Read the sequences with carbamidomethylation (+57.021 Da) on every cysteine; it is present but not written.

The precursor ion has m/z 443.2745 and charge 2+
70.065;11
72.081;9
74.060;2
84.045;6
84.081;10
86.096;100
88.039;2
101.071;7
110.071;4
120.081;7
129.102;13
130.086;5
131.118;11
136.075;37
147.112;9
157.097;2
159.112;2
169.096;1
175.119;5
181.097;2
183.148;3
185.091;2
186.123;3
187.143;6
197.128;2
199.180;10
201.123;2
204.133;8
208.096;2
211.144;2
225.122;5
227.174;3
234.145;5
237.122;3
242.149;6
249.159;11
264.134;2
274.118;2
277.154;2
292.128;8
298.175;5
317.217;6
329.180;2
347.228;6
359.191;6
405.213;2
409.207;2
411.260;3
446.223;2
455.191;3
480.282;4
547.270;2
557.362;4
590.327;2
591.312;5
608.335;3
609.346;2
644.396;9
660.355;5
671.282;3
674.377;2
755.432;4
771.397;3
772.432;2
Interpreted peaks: 147.112 -> y1, 234.145 -> y2, 347.228 -> y3, 557.362 -> y5, 644.396 -> y6, 242.149 -> b2, 329.180 -> b3, 129.102 -> y1-H2O, 130.086 -> y1-NH3, 755.432 -> y7-NH3, 225.122 -> b2-NH3, 409.207 -> b4-NH3, 298.175 -> SPI internal, 411.260 -> SPIL internal, 70.065 -> imm. P, 84.045 -> imm. Q-NH3, 84.081 -> imm. K-NH3, 86.096 -> imm. L/I, 101.071 -> imm. Q
What it could be:
1. LQSPILSK | 0.98
Formula: C40H72N10O12 | Error: +1.5 ppm | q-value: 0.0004 | Stretches of unproven order: L1-Q2, P4-I5
Likely also present: LIITSPDK/2 at m/z 443.76, with 227.174 -> b2, 359.191 -> y3, 446.223 -> y4, 547.270 -> y5, 660.355 -> y6

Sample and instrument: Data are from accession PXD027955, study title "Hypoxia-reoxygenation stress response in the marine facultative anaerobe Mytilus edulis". Organism(s): Mytilus edulis. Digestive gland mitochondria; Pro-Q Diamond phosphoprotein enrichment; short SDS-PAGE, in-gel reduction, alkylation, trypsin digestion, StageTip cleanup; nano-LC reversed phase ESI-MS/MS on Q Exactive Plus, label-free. The sample: material: digestive gland mitochondria; extract: phosphoprotein enrichment; treatment: hypoxia-reoxygenation (10 min anoxia, 15 min reoxygenation). Enzyme: trypsin.